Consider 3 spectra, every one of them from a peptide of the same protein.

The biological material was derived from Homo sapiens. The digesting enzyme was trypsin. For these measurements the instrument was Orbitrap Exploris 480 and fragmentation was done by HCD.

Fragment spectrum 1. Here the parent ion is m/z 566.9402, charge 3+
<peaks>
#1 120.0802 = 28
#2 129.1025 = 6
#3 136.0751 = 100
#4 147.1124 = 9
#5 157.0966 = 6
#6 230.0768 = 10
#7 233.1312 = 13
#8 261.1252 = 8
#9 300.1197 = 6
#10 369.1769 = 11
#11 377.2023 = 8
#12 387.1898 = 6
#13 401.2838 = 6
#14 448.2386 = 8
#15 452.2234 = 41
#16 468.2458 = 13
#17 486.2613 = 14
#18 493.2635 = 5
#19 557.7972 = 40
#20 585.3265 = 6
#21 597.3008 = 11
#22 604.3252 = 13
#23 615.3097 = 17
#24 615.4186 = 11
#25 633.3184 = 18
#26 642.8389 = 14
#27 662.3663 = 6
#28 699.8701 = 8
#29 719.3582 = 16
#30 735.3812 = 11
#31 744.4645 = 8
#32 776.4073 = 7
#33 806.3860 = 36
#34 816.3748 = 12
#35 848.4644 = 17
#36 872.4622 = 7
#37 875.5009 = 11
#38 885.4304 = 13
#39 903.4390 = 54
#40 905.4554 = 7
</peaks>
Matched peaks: 147.1124 y1 +K, 377.2023 y3 +TE, 448.2386 y4 +A, 604.3252 y6 +GV, 719.3582 y7 +D, 806.3860 y8 +S, 903.4390 y9 +P, 452.2234 y9^2+, 387.1898 b4, 633.3184 b6 +VF, 129.1025 y1-H2O, 885.4304 y9-H2O, 369.1769 b4-H2O, 468.2458 b5-H2O, 615.3097 b6-H2O, 157.0966 internal GV, 300.1197 internal PSD, 120.0802 imm F, 136.0751 imm Y
Peptide call: PTSTVFYPSDGVATEK - fairly confident, 90%

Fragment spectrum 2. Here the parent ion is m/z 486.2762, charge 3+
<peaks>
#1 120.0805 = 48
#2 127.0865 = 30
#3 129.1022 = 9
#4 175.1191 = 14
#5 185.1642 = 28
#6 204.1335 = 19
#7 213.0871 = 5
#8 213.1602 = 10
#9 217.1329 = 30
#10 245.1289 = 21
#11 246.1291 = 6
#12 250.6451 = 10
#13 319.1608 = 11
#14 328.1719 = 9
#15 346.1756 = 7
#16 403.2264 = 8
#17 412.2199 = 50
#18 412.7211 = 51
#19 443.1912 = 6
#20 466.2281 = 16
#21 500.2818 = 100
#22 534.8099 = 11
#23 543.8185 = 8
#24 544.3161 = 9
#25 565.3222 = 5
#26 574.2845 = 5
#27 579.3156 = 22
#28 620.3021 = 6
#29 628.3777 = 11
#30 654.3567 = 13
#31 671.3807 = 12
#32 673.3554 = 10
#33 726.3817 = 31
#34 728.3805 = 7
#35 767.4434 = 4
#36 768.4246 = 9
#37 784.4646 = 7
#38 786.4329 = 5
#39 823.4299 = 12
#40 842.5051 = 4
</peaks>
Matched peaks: 175.1191 y1 +R, 403.2264 y3 +LD, 500.2818 y4 +P, 250.6451 y4^2+, 671.3807 y5 +K[Carbamyl], 784.4646 y6 +I, 565.3222 y9^2+ +PFT, 213.1602 b2 +VL, 673.3554 b6, 786.4329 b7 +I, 654.3567 y5-NH3, 767.4434 y6-NH3, 768.4246 b7-H2O, 185.1642 a2, 213.0871 internal DP, 217.1329 internal PF-CO, 245.1289 internal PF, 346.1756 internal PFT, 120.0805 imm F
Peptide call: VLDPFTIK[Carbamyl]PLDR - fairly confident, 90%

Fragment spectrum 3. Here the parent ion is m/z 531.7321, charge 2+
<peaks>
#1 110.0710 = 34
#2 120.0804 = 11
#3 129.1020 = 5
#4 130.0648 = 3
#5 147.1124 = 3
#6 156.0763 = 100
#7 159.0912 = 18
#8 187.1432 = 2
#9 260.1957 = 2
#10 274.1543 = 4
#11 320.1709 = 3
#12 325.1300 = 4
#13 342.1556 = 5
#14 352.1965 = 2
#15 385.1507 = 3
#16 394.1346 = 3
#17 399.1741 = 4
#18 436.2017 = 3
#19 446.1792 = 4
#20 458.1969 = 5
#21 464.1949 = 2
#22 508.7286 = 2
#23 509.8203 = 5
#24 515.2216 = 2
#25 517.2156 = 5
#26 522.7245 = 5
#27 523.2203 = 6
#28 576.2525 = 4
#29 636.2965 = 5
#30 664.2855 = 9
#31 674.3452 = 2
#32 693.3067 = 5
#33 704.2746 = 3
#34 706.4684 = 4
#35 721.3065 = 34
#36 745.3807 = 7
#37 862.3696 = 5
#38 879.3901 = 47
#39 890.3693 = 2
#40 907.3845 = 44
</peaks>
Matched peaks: 156.0763 y1 +H, 342.1556 y2 +W, 399.1741 y3 +G, 446.1792 b3 +RC[Carbamidomethyl]E, 517.2156 b4 +A, 664.2855 b5 +F, 721.3065 b6 +G, 907.3845 b7 +W, 704.2746 b6-NH3, 693.3067 a6, 879.3901 a7, 522.7245 precursor-H2O^2+, 523.2203 precursor-NH3^2+, 110.0710 imm H, 120.0804 imm F, 159.0912 imm W
Peptide call: RC[Carbamidomethyl]EAFGWH - confident, 98%

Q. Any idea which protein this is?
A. Transketolase (TKT, P29401).

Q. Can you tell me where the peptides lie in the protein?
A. RCEAFGWH (205-212), PTSTVFYPSDGVATEK (441-456), VLDPFTIKPLDR (531-542).

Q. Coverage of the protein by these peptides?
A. They cover 36 of 623 residues (6%).